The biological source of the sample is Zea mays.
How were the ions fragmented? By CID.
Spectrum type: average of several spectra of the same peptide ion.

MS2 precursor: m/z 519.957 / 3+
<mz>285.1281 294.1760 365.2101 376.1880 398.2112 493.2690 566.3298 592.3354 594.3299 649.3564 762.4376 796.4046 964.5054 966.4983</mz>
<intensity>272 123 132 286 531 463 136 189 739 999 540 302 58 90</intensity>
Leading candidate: FHLPVW(ox)LGVGAAFK
Match confidence: 99%
Mods: oxidation on W6 | Molecular formula: C78H112N18O16 | Monoisotopic mass: 1556.8504 Da | Intensity explained: 94% | Bond coverage: 9 of 13 | From protein: Phosphoenolpyruvate carboxylase 1 (PEP1, P04711) | Protein positions: 786-799 | Protein's organism: Zea mays | Order not shown by the fragments: F1-H2, P4-V5, G10-A11, F13-K14
Matched peaks:
- 285.1281: b2
- 294.1760: y2
- 365.2101: y3
- 398.2112: b3
- 493.2690: y5
- 566.3298: a5
- 592.3354: y6
- 594.3299: b5
- 649.3564: y7
- 762.4376: y8
- 796.4046: b6
- 964.5054: y9
- 966.4983: b8